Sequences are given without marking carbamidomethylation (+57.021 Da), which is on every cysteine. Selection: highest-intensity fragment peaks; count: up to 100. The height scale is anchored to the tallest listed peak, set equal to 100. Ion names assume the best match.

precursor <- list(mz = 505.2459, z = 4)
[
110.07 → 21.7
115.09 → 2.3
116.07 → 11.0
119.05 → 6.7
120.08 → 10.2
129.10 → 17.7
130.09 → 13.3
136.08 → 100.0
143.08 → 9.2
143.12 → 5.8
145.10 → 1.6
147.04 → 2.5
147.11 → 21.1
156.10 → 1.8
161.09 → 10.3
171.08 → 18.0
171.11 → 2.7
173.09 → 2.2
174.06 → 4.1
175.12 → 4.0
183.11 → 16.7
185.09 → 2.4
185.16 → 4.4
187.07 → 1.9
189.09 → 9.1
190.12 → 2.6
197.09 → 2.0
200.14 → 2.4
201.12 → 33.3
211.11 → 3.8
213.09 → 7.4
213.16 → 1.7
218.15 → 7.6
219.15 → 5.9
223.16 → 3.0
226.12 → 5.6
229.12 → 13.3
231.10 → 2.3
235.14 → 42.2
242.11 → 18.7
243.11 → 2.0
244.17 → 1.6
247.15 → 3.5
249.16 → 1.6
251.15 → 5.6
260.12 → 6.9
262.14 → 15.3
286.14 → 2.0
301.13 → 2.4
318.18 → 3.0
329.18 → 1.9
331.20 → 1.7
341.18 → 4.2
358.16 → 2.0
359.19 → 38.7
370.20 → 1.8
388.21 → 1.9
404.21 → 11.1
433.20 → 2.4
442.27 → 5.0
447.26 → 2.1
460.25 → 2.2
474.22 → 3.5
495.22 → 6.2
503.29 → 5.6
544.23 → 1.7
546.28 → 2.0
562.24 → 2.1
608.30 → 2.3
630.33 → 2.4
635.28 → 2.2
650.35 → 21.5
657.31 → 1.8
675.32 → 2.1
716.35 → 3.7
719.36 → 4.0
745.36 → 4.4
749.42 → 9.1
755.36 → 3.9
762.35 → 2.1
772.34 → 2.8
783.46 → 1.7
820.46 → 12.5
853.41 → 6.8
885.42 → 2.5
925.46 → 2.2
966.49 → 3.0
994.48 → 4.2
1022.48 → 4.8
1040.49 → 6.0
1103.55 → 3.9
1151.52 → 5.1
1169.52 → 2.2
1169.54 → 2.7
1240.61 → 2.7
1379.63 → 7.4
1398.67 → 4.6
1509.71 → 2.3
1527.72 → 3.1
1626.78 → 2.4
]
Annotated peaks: 147.11 [y1] | 262.14 [y2] | 359.19 [y3] | 474.22 [y4] | 716.35 [y6] | 853.41 [y7] | 966.49 [y8] | 1103.55 [y9] | 1240.61 [y10] | 1398.67 [y12] | 1527.72 [y13] | 1626.78 [y14] | 129.10 [y1-H2O] | 130.09 [y1-NH3] | 341.18 [y3-H2O] | 1509.71 [y13-H2O] | 755.36 [y13-H2O^2] | 235.14 [a2] | 185.09 [internal DP-CO] | 187.07 [internal EG] | 201.12 [internal VE-CO] | 211.11 [internal VE-H2O] | 213.09 [internal DP] | 223.16 [internal HI-CO] | 229.12 [internal VE] | 251.15 [internal HI] | 286.14 [internal VEG] | 358.16 [internal EVE] | 495.22 [internal HLED] | 110.07 [imm. H] | 136.08 [imm. Y]
Peptide matches:
1. YVEVEGTHHIHLEDPDK, probability 0.99
Chemical formula: C89H132N24O30
Precursor mass error: +0.2 ppm
Bonds covered: 12 of 16
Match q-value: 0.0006
From protein: Probable serine hydrolase (LOC118269077, A0A2H1W9W4)
Protein positions: 287-303
Observed mass: 2016.954 Da

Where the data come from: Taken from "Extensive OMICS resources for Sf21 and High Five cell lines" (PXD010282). Organisms in this study: Spodoptera frugiperda and Trichoplusia ni. The sample: strain: Sf21; material: cells; extract: tryptic peptides, high pH reversed-phase prefractionated; method: MaxQuant Andromeda peak list, HCD FTMS. The protease here was trypsin. Processing: isotope clusters collapsed and converted to charge 1; other peaks left as measured.